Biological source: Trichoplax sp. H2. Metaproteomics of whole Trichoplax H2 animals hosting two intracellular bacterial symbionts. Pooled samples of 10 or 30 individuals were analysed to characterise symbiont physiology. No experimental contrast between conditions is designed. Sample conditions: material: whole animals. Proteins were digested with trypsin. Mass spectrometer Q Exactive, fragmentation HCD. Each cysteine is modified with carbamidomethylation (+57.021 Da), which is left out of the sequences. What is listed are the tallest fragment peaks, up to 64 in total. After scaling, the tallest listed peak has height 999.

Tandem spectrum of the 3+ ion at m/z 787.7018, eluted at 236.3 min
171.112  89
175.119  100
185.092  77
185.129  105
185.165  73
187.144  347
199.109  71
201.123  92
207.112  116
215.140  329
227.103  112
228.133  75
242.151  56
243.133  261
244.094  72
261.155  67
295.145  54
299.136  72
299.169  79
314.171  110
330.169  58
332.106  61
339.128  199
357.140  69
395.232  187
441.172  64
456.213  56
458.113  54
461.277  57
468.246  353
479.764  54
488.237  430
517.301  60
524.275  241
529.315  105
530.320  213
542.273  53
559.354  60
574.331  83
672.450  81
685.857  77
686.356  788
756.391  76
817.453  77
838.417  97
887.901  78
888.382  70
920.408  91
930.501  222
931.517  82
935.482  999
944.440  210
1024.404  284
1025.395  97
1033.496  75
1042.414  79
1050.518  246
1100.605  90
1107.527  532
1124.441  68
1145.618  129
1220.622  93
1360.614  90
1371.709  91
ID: YAGYEQADGSVIGDPSNIEFTK, 0.90
PTMs: none
Chemical formula: C104H153N25O38
Theoretical neutral mass: 2360.0808 Da
Mass error: +1.2 ppm
Explained intensity: 38%
Cleavages seen: 8 of 21
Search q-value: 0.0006
From protein: Nitric oxide synthase (TRIADDRAFT_19964, B3RI11)
Location: 210-231
Measured neutral mass: 2360.084 Da
Residues whose order the peaks leave open: Y1-S10, S16-I18, F20-K22
What each peak is:
171.112  89 unknown
175.119  100 unknown
185.092  77 unknown
185.129  105 unknown
185.165  73 unknown
187.144  347 unknown
199.109  71 unknown
201.123  92 unknown
207.112  116 a2
215.140  329 unknown
227.103  112 unknown
228.133  75 unknown
242.151  56 unknown
243.133  261 unknown
244.094  72 int. ADG
261.155  67 unknown
295.145  54 unknown
299.136  72 int. PSN
299.169  79 unknown
314.171  110 unknown
330.169  58 unknown
332.106  61 unknown
339.128  199 unknown
357.140  69 int. GDPS
395.232  187 y3
441.172  64 unknown
456.213  56 unknown
458.113  54 unknown
461.277  57 unknown
468.246  353 y8^2+
479.764  54 unknown
488.237  430 unknown
517.301  60 unknown
524.275  241 y4
529.315  105 unknown
530.320  213 unknown
542.273  53 unknown
559.354  60 unknown
574.331  83 unknown
672.450  81 unknown
685.857  77 unknown
686.356  788 unknown
756.391  76 unknown
817.453  77 unknown
838.417  97 y7
887.901  78 unknown
888.382  70 unknown
920.408  91 unknown
930.501  222 unknown
931.517  82 unknown
935.482  999 y8
944.440  210 unknown
1024.404  284 b10-H2O
1025.395  97 b10-NH3
1033.496  75 y9-NH3
1042.414  79 b10
1050.518  246 y9
1100.605  90 unknown
1107.527  532 y10
1124.441  68 b11-NH3
1145.618  129 unknown
1220.622  93 y11
1360.614  90 unknown
1371.709  91 unknown